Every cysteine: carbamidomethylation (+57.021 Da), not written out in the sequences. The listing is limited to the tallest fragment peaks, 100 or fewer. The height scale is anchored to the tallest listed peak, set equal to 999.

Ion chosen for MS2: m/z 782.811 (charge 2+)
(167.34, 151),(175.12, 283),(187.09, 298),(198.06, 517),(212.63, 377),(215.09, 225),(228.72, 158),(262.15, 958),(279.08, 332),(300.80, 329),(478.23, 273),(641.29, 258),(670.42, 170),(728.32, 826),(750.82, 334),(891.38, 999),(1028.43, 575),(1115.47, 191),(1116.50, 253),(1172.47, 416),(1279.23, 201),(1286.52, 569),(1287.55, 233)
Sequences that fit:
- M[Oxidation]MNGSHYSYSESR, 55%
- MM[Oxidation]NGSHYSYSESR, 45%
Neutral mass: 1563.607 Da
Matched peaks (best match): y1 175.12, y2 262.15, y4 478.23, y5 641.29, y6 728.32, y7 891.38, y8 1028.43, y9 1115.47, y10 1172.47, y11 1286.52, b2 279.08

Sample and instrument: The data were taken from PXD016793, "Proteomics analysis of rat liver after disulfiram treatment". The material is from Rattus norvegicus. The sample: strain: Sprague-Dawley; material: liver; treatment: disulfiram; dose: 100 mg/kg body weight; medium: standard diet; time: 12 weeks. Peptides were generated by digestion with trypsin. The instrument in this experiment was Q Exactive; ions were fragmented by HCD.